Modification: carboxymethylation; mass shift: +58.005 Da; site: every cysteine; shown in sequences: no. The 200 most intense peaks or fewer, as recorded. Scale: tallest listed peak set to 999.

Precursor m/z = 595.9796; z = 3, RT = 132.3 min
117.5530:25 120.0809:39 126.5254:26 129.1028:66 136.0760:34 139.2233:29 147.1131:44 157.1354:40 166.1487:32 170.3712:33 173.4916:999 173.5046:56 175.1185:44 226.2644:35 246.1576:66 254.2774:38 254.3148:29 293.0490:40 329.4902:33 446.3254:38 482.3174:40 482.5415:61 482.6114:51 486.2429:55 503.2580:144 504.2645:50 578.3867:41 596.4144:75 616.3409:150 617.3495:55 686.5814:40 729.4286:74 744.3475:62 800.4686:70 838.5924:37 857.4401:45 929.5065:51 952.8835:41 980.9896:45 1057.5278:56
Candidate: DEKIEELEALLQEAR, almost certain, 99%
Elemental formula: C76H128N20O29 | Calculated monoisotopic mass: 1784.9156 Da | Explained intensity: 29% | From protein: Kinesin-like protein KIF20A (KIF20A, O95235) | Neutral mass: 1784.917 Da | Stretches of unproven order: D1-E6, Q12-E13
Interpreted peaks:
y_1	175.1185
y_2	246.1576
y_4	503.2580
y_5	616.3409
y_6	729.4286
y_7	800.4686
y_8	929.5065
b_6	744.3475
b_7	857.4401
b_9	1057.5278
y_4 13C	504.2645
y_5 13C	617.3495

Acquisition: The sample was taken from Homo sapiens. Digested with trypsin. Instrument used: Orbitrap Fusion.